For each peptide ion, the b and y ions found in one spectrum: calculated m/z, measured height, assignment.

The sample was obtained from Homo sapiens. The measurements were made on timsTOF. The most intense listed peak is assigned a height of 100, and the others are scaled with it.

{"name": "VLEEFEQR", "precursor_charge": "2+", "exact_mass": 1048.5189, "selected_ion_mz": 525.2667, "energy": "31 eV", "MZ": [303.178,432.220,579.289,708.331,837.374,950.458], "I": [85.1,35.5,71.9,100.0,95.8,7.4], "ann": ["y2","y3","y4","y5","y6","y7"]}

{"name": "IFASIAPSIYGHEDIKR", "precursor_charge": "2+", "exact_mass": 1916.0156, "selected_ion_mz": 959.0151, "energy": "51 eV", "MZ": [261.160,419.229,531.325,532.313,603.350,660.367,797.426,854.448,1017.511,1130.595,1314.680,1385.717,1386.705], "I": [37.1,55.3,28.8,26.5,100.0,25.3,5.3,20.6,28.8,26.5,47.1,44.1,38.8], "ann": ["b2","b4","y4","b5","b6","y5","y6","y7","y8","y9","y11","y12","b13"]}

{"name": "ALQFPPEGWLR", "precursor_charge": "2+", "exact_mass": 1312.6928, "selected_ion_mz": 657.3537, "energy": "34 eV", "MZ": [313.187,460.255,531.304,660.346,757.399,854.452,1001.520,1129.579], "I": [37.6,27.8,30.3,25.6,9.0,100.0,41.0,20.9], "ann": ["b3","b4","y4","y5","y6","y7","y8","y9"]}

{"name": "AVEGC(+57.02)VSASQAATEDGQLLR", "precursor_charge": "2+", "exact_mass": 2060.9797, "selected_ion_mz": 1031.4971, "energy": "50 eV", "MZ": [288.203,300.155,357.177,401.287,517.208,529.346,586.367,616.276,701.394,703.308,774.345,830.437,861.377,931.484,989.436,1002.521,1060.473,1073.559,1131.510,1359.686,1446.718], "I": [98.1,41.1,19.6,85.1,58.0,95.3,73.8,64.5,100.0,28.0,49.5,16.8,22.4,39.3,29.9,77.6,72.0,74.8,59.8,44.8,8.4], "ann": ["y2","b3","b4","y3","b5","y4","y5","b6","y6","b7","b8","y7","b9","y8","b10","y9","b11","y10","b12","y13","y14"]}

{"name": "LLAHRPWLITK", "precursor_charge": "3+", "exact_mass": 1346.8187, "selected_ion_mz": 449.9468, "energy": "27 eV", "MZ": [227.175,248.160,361.245,379.234,437.756,474.329,494.298,525.814,550.840,561.333,617.875,874.505,913.562,987.589], "I": [29.1,46.9,19.3,16.4,49.8,26.8,57.8,25.8,50.7,35.7,37.5,100.0,22.5,21.1], "ann": ["b2","y2","y3","y6(2+)","b7(2+)","y4","b8(2+)","y8(2+)","b9(2+)","y9(2+)","y10(2+)","b7","y7","b8"]}